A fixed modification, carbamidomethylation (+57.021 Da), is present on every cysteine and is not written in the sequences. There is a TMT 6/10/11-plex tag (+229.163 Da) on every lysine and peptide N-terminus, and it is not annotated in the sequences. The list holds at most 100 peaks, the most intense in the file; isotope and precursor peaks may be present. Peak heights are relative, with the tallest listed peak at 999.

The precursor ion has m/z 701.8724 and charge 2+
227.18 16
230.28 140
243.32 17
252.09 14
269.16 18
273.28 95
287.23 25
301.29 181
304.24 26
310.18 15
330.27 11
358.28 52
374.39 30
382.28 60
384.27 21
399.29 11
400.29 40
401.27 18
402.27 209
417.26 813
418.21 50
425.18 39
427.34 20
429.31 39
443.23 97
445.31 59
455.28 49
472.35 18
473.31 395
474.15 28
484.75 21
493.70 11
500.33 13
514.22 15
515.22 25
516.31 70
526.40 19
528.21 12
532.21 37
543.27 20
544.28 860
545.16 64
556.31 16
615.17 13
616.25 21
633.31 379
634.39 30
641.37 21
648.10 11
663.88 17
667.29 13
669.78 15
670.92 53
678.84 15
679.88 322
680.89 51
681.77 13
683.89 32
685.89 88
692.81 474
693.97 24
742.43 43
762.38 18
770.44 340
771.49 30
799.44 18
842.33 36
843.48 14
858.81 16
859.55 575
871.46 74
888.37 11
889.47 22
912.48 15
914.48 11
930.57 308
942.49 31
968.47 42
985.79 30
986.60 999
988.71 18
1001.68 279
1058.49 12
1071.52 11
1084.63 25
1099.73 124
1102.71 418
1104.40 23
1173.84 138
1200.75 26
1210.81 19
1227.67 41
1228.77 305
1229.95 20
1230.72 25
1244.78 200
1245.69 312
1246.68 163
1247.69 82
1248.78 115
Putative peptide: ATAAPETDLER (99%)
Elemental formula: C56[13C]4H100N15[15N]O22
Error: -0.0 ppm
Bond coverage: 10 of 10
Order taken from the database: none
Ions assigned: 986.60 b8, 544.28 b4, 417.26 y3, 859.55 y7, 692.81 p-H2O²⁺, 1102.71 y10, 473.31 b3, 633.31 y5, 770.44 b6, 930.57 y8, 1228.77 b10, 1001.68 y9, 402.27 b2, 301.29 b1, 1099.73 b9, 273.28 a1, 871.46 b7, 516.31 a4, 545.16 b4+i, 445.31 a3, 418.21 y3+i, 455.28 b3-H2O, 968.47 b8-H2O, 400.29 y3-NH3, 532.21 y4, 634.39 y5+i, 771.49 b6+i, 374.39 a2, 474.15 b3+i, 1200.75 a10, 304.24 y2, 1084.63 y10-H2O, 287.23 y2-NH3, 384.27 b2-H2O, 641.37 b5, 1229.95 b10+i

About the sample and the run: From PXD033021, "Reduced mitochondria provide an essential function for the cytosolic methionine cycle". Organism(s): Paratrimastix pyriformis. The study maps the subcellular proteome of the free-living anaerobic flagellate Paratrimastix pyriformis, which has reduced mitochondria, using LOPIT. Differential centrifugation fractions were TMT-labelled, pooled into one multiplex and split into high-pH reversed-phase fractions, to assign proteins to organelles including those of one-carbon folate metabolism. The sample: material: cells; tmt channels: differential centrifugation subcellular fractions (LOPIT). The digestion used trypsin. The instrument was Orbitrap Fusion, and the fragmentation method was CID. Fragment m/z values are accurate only to about 0.5.